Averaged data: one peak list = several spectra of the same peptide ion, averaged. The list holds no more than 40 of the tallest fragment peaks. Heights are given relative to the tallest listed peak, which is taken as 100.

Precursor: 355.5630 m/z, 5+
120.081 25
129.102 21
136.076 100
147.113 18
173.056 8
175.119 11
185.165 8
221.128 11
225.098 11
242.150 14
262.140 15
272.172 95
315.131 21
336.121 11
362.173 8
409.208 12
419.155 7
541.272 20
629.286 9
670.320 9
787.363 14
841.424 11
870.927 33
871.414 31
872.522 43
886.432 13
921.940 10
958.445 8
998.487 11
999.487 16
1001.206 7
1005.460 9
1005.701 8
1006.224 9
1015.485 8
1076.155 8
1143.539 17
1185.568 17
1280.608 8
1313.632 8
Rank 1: ADQM[Oxidation]QWSAGIEPGDPR
Confidence in the match: likely, 70%
Competing matches: ADQMQW[Oxidation]SAGIEPGDPR (long shot, 15%)
The site of the modification is ambiguous.
Annotated peaks (top candidate):
m/z 272.172: y2
m/z 315.131: b3
m/z 541.272: y5
m/z 242.150: internal AGI
m/z 175.119: y1
m/z 998.487: y10
m/z 670.320: y6

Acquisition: The sample was prepared from Escherichia coli. Fragmentation: HCD.